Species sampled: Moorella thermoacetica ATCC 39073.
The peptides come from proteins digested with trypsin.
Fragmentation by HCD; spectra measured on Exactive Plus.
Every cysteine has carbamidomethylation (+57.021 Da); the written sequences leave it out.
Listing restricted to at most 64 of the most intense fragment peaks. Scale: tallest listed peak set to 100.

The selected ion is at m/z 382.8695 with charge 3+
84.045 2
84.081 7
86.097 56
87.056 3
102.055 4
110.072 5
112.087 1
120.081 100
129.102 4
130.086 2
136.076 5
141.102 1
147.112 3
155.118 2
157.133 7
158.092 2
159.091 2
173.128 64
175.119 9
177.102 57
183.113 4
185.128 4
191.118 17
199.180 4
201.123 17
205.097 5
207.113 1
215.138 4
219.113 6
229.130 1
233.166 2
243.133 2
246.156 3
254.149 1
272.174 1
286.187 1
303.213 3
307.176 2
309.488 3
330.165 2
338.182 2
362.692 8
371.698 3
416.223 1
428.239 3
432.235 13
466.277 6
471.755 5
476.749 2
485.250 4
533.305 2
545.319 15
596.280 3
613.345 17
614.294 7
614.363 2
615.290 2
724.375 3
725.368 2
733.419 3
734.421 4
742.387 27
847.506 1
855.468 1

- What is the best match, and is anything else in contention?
  - GFSLEFYRK | 0.99

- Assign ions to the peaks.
  84.045: imm E-18, 84.081: imm K-17, 86.097: imm L/I, 102.055: imm E, 112.087: imm R-17, 120.081: imm F, 129.102: y1-18, 130.086: y1-17, 136.076: imm Y, 147.112: y1, 173.128: internal SL-28, 177.102: a2, 183.113: internal SL-18, 201.123: internal SL, 205.097: b2, 215.138: internal LE-28, 243.133: internal LE, 286.187: y2-17, 303.213: y2, 307.176: y4^2+, 330.165: internal SLE, 362.692: y5-18^2+, 371.698: y5^2+, 428.239: y6^2+, 466.277: y3, 471.755: y7^2+, 596.280: internal EFYR, 613.345: y4, 724.375: y5-18, 742.387: y5, 855.468: y6

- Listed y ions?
  y1, y2, y3, y4, y5, y6 and y7.